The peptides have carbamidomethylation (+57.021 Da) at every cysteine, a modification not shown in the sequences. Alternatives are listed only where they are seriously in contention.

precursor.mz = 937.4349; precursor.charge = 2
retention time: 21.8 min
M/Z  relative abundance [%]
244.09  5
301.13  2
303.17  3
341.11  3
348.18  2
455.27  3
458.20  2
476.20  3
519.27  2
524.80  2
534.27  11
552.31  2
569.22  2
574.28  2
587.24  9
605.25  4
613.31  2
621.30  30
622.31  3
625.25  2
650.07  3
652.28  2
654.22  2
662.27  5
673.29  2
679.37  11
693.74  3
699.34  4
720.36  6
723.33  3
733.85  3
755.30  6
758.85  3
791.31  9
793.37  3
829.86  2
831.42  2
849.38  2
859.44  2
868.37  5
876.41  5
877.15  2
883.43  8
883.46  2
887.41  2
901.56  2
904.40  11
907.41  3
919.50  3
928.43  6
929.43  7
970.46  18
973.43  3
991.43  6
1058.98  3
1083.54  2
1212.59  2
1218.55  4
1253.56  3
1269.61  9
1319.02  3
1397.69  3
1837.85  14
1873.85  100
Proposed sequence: GSGSSTQGEISYVSWNSK - 99%
Calculated monoisotopic mass: 1872.8490 Da | Order not fixed by the main ion series: G1-S4, S5-T6, N16-K18
Peaks accounted for:
y(3)	348.18
y(4)	534.27
b(7)-H2O	587.24
b(7)	605.25
y(5)	621.30
b(8)	662.27
y(12)^2	699.34
y(6)	720.36
b(9)	791.31
y(14)^2	793.37
a(10)	876.41
y(7)	883.43
b(10)	904.40
p-H2O^2	928.43
y(8)	970.46
b(11)-H2O	973.43
b(11)	991.43
y(9)	1083.54
y(10)	1212.59
b(13)	1253.56
y(11)	1269.61
y(12)	1397.69
p	1873.85

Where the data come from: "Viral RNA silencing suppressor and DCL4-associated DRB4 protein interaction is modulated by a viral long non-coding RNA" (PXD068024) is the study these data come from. Species: Nicotiana benthamiana. Recorded for this sample: material: leaf; treatment: TurboID-EYFP-p14 (bait); extract: streptavidin enrichment of biotinylated proteins; dose: 200 µM biotin; time: 40 h post-infiltration plus 6 h biotin; method: timsTOF Pro 2, DDA. Proteins were cut into peptides with trypsin.